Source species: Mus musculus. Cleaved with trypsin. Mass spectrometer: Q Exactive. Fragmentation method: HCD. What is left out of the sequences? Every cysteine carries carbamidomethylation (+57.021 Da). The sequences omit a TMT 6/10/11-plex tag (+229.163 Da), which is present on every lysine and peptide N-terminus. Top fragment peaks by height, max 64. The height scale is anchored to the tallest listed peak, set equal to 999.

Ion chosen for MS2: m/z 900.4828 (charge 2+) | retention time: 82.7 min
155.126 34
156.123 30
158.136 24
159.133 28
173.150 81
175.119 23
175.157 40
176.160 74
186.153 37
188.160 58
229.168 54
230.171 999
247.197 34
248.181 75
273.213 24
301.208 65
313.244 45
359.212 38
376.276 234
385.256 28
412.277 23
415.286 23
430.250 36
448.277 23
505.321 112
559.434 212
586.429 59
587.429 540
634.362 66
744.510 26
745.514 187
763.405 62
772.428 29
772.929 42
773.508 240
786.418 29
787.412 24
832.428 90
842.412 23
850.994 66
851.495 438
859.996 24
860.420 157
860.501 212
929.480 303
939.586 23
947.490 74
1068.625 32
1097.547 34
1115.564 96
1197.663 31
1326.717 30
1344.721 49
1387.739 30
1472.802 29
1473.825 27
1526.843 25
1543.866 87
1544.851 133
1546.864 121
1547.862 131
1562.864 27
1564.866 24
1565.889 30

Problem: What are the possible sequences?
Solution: KWPS[Phospho]EEEK (almost certain)

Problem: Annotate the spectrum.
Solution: {"230.17": "intact tag", "376.28": "y1+", "505.32": "y2+", "559.43": "a1+", "587.43": "b1+", "634.36": "y3+", "745.51": "a2+", "763.41": "y4+", "773.51": "b2+", "832.43": "y5-H3PO4+", "851.50": "precursor-H3PO4++", "929.48": "y6-H3PO4+", "939.59": "b4-H3PO4+", "1068.63": "b5-H3PO4+", "1115.56": "y7-H3PO4+", "1197.66": "b6-H3PO4+", "1326.72": "b7-H3PO4+"}

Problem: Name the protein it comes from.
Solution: Ubiquitin carboxyl-terminal hydrolase 45 (Usp45, Q8K387), residues 449 to 456.

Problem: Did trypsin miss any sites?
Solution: missed=1; after K1.

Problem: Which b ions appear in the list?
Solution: b1 and b2.

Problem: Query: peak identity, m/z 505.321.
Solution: The ion observed at m/z 505.321 is y2+. It represents the last 2 residues (EK), charge 1+.